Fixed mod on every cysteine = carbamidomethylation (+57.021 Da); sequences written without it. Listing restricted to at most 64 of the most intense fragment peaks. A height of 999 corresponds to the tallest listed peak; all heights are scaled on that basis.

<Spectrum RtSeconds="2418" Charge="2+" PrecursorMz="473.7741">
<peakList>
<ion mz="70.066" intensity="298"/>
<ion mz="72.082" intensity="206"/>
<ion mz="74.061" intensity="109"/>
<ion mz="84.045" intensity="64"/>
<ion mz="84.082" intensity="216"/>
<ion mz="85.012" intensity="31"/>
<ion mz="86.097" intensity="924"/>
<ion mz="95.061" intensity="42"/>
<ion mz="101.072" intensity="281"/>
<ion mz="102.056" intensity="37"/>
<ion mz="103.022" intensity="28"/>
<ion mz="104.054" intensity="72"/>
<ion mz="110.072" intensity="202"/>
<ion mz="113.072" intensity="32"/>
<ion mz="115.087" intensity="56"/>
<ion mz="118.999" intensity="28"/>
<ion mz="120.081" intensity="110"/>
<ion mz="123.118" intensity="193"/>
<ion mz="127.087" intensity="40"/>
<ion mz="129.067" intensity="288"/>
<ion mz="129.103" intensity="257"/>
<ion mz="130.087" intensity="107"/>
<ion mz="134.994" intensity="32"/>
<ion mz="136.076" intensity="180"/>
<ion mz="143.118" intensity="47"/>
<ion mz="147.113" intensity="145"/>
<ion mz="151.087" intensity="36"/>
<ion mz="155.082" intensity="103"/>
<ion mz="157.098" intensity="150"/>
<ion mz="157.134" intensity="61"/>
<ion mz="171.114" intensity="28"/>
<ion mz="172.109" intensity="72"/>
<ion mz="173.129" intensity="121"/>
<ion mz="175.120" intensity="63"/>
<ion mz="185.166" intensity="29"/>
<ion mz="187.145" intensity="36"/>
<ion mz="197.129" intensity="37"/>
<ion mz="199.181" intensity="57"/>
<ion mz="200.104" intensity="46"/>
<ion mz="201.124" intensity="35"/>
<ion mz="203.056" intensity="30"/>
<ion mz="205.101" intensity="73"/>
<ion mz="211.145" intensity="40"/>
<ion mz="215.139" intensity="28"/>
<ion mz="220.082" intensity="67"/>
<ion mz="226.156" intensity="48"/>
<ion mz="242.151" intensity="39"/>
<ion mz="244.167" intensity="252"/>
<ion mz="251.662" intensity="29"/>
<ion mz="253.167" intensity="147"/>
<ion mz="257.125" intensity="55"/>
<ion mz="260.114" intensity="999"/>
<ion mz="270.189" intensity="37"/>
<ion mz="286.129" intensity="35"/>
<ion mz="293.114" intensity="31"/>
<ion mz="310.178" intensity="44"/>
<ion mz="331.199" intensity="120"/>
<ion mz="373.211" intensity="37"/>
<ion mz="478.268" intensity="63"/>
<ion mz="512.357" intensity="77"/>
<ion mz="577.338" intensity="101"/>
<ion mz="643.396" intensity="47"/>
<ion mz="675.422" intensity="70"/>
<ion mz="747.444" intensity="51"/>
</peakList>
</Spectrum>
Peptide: GAAGIVFSPK, high
Mods: none; Molecular formula: C44H71N11O12; Calculated mass: 945.5284 Da; Protein match: Putative cell surface glycoprotein (S-layer protein) (flu, Q1Q7D5); Position in protein: 1070-1079; Protein's organism: Kuenenia stuttgartiensis
Ion assignments:
  70.066 imm. P
  72.082 imm. V
  84.082 imm. K-NH3
  86.097 imm. L/I
  101.072 a2
  120.081 imm. F
  129.067 b2
  129.103 y1-H2O
  130.087 y1-NH3
  143.118 GI-CO internal
  147.113 y1
  171.114 GI internal
  172.109 a3
  200.104 b3
  226.156 y2-H2O
  242.151 AGI internal
  244.167 y2
  257.125 b4
  331.199 y3
  478.268 y4
  577.338 y5
  747.444 y7

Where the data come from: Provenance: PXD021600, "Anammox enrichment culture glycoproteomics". Organisms in this study: Candidatus Kuenenia stuttgartensis and Candidatus Brocadia sapporoensis. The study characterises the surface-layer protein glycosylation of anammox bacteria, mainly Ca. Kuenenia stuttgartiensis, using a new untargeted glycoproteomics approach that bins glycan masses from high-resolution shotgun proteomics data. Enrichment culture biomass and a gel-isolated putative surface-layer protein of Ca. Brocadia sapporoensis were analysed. Recorded for this sample: material: enrichment culture biomass. The proteins had been digested by trypsin. The mass spectrometer used was Q Exactive, with HCD as the fragmentation method.